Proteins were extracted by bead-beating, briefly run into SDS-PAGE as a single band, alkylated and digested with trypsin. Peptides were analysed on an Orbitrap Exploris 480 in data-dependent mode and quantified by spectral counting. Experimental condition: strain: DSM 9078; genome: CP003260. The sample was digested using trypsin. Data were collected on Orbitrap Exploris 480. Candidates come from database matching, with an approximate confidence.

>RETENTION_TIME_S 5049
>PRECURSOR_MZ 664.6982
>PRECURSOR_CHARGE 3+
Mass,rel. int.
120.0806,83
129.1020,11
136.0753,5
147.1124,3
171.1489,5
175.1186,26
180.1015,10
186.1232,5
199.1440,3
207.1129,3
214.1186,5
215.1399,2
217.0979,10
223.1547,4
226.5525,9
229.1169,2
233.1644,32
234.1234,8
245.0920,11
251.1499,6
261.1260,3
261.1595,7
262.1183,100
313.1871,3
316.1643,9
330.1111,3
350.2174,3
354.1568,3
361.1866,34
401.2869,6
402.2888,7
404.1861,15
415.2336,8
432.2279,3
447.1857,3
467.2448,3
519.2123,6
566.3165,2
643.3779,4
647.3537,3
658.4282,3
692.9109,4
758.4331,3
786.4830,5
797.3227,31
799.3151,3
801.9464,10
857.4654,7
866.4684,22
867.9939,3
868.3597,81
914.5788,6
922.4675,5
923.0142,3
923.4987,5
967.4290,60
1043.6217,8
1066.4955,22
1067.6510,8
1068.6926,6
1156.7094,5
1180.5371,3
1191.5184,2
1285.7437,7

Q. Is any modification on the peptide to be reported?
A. Negative.

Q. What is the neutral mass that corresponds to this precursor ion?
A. M = (m/z − 1.00728) × 3 = 1991.073 Da.

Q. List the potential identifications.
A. FIESMVEIEKQLEKIR
Certainty: 99%

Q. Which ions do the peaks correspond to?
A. 120.0806 imm(F) | 175.1186 y1 | 233.1644 a2 | 261.1595 b2 | 643.3779 y10(2+) | 658.4282 y5 | 692.9109 y11(2+) | 758.4331 y12(2+) | 786.4830 y6 | 801.9464 y13(2+) | 857.4654 y14-18(2+) | 866.4684 y14(2+) | 914.5788 y7 | 923.0142 y15(2+) | 1043.6217 y8 | 1156.7094 y9 | 1285.7437 y10
Apparently also in the isolation window: FNVVAMFDNDR [z=2] - 262.1183 b2 | 361.1866 b3 | 404.1861 y3 | 519.2123 y4 | 797.3227 y6 | 868.3597 y7 | 967.4290 y8 | 1066.4955 y9 | 1180.5371 y10